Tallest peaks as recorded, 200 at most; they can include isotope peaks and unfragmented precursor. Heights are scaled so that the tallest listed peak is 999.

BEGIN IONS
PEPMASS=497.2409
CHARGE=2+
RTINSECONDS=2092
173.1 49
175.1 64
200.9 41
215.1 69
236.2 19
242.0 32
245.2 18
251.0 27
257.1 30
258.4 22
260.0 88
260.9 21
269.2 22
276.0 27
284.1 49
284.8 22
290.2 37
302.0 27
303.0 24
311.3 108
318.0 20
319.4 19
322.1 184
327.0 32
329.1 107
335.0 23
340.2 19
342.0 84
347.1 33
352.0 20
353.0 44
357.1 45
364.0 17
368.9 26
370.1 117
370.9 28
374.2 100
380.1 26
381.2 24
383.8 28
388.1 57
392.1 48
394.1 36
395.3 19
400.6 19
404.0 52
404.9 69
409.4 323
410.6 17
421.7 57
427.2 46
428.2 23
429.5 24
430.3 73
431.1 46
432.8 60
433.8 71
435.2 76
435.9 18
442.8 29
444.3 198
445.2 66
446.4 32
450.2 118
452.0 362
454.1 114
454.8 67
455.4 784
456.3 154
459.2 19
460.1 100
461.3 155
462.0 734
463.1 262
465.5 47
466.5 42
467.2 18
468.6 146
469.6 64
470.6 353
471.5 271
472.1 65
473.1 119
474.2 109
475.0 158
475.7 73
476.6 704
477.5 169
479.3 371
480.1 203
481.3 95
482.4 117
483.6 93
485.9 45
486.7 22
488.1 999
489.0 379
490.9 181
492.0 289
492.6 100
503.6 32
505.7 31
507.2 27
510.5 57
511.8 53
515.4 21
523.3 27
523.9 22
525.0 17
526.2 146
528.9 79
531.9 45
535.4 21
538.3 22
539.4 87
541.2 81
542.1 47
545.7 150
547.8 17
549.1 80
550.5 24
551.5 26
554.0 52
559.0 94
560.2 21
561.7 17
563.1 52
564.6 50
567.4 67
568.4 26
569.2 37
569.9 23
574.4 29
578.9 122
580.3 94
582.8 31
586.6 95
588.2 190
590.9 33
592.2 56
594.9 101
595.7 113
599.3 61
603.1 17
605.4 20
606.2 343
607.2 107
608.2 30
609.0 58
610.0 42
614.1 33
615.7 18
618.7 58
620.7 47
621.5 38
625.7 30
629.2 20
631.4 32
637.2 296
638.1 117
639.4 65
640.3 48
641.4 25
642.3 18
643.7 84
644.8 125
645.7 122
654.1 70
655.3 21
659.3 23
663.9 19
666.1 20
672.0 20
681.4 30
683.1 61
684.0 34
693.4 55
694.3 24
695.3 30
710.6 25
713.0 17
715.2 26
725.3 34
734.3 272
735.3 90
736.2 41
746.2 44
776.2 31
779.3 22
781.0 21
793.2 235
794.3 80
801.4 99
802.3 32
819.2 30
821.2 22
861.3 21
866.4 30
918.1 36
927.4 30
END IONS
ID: [+57.0215]-DSQGNLFR (uncertain, 40%) / D[+57.0215]SQGNLFR (uncertain, 40%)
Measured neutral mass: 992.467 Da
Fragment ions for the first candidate: 173.1 b1, 175.1 y1, 242.0 b2-H2O, 260.0 b2, 322.1 y2, 370.1 b3-H2O, 370.9 b3-H2O isotope, 388.1 b3, 435.2 y3, 488.1 prec-H2O(2+), 541.2 b5-H2O, 559.0 b5, 560.2 b5 isotope, 606.2 y5, 607.2 y5 isotope, 734.3 y6, 735.3 y6 isotope, 819.2 b7

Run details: Sample details: material: liver. Cleavage enzyme: trypsin. How were the ions fragmented? By CID. Fragments were measured at unit resolution, so match them within 0.5 m/z.